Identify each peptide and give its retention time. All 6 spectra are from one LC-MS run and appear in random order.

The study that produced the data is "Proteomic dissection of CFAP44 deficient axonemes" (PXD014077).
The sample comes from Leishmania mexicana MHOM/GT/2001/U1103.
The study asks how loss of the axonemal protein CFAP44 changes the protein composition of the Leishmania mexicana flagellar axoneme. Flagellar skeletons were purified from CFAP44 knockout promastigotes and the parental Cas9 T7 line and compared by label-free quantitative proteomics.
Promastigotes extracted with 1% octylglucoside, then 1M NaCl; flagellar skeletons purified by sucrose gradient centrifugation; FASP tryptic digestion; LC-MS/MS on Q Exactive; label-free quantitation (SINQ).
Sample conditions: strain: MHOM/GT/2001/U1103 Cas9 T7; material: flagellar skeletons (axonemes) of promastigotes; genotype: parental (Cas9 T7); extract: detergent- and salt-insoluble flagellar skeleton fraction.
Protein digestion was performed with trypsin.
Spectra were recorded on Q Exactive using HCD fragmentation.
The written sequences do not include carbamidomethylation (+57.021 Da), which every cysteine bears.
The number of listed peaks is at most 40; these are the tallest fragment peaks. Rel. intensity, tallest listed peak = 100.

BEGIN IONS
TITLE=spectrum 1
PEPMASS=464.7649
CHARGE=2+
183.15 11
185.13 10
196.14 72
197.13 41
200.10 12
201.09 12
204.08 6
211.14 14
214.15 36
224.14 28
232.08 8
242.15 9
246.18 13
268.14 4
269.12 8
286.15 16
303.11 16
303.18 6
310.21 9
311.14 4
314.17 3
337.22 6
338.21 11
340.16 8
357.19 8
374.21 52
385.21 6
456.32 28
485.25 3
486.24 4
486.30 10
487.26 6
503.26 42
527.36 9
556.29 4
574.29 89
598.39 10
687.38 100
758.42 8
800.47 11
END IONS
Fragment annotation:
303.18 y2 +QR
374.21 y3 +A
503.26 y4 +E
574.29 y5 +A
687.38 y6 +L
800.47 y7 +L
242.15 b2 +QL
286.15 y2-NH3
357.19 y3-NH3
485.25 y4-H2O
556.29 y5-H2O
224.14 b2-H2O
337.22 b3-H2O
338.21 b3-NH3
214.15 a2
185.13 LA internal
200.10 AQ internal
201.09 AE internal
314.17 LAE internal
385.21 LAEA internal
Candidate peptides:
1) QLLAEAQR | 0.99
Probably co-isolated: VACAAPIVK [z=2] - y2 246.18, y4 456.32, y5 527.36, y6 598.39, y7 758.42
Elution time: 25.4 minutes

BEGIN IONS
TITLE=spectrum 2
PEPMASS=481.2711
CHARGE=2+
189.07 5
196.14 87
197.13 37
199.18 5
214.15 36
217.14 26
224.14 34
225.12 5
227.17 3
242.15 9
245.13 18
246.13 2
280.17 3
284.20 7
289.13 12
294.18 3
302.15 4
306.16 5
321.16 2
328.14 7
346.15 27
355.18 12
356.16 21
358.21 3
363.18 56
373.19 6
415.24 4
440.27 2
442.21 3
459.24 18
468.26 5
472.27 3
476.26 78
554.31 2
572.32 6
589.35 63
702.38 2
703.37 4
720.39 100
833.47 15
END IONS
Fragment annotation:
306.16 y2 +MR
363.18 y3 +G
476.26 y4 +L
589.35 y5 +L
720.39 y6 +M
833.47 y7 +L
242.15 b2 +QL
373.19 b3 +M
289.13 y2-NH3
346.15 y3-NH3
459.24 y4-NH3
572.32 y5-NH3
703.37 y6-NH3
224.14 b2-H2O
225.12 b2-NH3
355.18 b3-H2O
356.16 b3-NH3
468.26 b4-H2O
214.15 a2
472.27 parent-H2O++
189.07 GM internal
199.18 LL-CO internal
217.14 LM-CO internal
227.17 LL internal
245.13 LM internal
284.20 LLG internal
302.15 LGM internal
358.21 LML internal
415.24 MLLG internal
Candidate peptides:
1) QLMLLGMR | 0.99
Elution time: 57.7 minutes

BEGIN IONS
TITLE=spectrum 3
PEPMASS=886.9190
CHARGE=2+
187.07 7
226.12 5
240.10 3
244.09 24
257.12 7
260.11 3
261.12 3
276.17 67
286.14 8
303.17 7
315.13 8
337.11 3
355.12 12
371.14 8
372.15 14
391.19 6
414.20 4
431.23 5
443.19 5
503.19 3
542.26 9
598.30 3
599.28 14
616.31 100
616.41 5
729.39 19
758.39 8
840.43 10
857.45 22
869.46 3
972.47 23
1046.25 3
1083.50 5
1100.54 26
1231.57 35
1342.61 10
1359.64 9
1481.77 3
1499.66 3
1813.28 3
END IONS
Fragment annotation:
276.17 y2 +TR
391.19 y3 +D
616.31 y5 +PQ
729.39 y6 +L
857.45 y7 +Q
972.47 y8 +D
1100.54 y9 +Q
1231.57 y10 +M
1359.64 y11 +Q
286.14 b3 +VAD
414.20 b4 +Q
542.26 b5 +Q
598.30 y5-H2O
599.28 y5-NH3
840.43 y7-NH3
1083.50 y9-NH3
1342.61 y11-NH3
187.07 AD internal
226.12 PQ internal
244.09 DQ internal
257.12 QQ internal
260.11 QM internal
315.13 ADQ internal
372.15 DQQ internal
443.19 ADQQ internal
503.19 DQQM internal
Candidate peptides:
1) VADQQMQDQLPQDTR | 0.99
Elution time: 30.1 minutes

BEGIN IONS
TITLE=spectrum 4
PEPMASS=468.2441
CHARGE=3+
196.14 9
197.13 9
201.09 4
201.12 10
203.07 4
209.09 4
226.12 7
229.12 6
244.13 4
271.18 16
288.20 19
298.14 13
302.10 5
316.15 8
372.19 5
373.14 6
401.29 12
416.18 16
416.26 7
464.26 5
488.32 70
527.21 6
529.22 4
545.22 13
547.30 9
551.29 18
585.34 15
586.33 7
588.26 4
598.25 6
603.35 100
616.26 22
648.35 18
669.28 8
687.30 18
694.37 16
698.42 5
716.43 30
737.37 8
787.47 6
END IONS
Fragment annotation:
288.20 y2 +LR
401.29 y3 +L
488.32 y4 +S
603.35 y5 +D
716.43 y6 +L
787.47 y7 +A
244.13 b2 +DK
416.18 b4 +GD
545.22 b5 +E
616.26 b6 +A
687.30 b7 +A
271.18 y2-NH3
585.34 y5-H2O
698.42 y6-H2O
226.12 b2-H2O
527.21 b5-H2O
598.25 b6-H2O
669.28 b7-H2O
588.26 a6
201.09 EA internal
201.12 SL internal
203.07 DS internal
229.12 LD internal
298.14 LDS-H2O internal
302.10 GDE internal
316.15 LDS internal
373.14 GDEA internal
Candidate peptides:
1) DKGDEAALDSLLR | 0.99
Elution time: 51.4 minutes

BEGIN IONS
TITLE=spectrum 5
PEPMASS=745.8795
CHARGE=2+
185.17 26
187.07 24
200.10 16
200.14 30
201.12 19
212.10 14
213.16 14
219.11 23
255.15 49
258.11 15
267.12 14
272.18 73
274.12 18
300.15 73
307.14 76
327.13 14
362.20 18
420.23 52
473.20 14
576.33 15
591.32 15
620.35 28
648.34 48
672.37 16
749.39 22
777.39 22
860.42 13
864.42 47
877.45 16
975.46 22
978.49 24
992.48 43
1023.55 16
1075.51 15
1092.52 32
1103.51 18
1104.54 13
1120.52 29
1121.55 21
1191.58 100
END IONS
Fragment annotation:
307.14 y2 +CK
420.23 y3 +L
620.35 y5 +SI
749.39 y6 +E
877.45 y7 +Q
978.49 y8 +T
1092.52 y9 +N
1191.58 y10 +V
187.07 b2 +AD
300.15 b3 +L
860.42 y7-NH3
1075.51 y9-NH3
185.17 LV-CO internal
201.12 SI internal
213.16 LV internal
258.11 QE internal
274.12 LC internal
473.20 NTQE internal
Candidate peptides:
1) ADLVNTQESILCK | 0.99
Elution time: 44.2 minutes

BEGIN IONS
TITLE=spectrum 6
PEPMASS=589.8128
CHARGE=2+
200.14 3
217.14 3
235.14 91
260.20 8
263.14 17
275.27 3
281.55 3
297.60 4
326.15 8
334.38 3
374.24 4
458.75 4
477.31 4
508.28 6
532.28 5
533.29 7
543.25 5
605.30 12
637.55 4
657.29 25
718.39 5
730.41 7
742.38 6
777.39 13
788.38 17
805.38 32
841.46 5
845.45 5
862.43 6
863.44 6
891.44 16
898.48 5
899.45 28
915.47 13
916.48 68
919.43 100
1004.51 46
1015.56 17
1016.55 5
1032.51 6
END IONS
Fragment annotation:
260.20 y2 +IK
374.24 y3 +N
730.41 y6 +RAE
845.45 y7 +D
916.48 y8 +A
458.75 y8++
1015.56 y9 +V
508.28 y9++
263.14 b2 +YV
605.30 b5 +ADR
805.38 b7 +AE
919.43 b8 +N
1032.51 b9 +I
898.48 y8-H2O
899.45 y8-NH3
235.14 a2
777.39 a7
891.44 a8
1004.51 a9
Candidate peptides:
1) YVADRAENIK | 0.99
Elution time: 18.3 minutes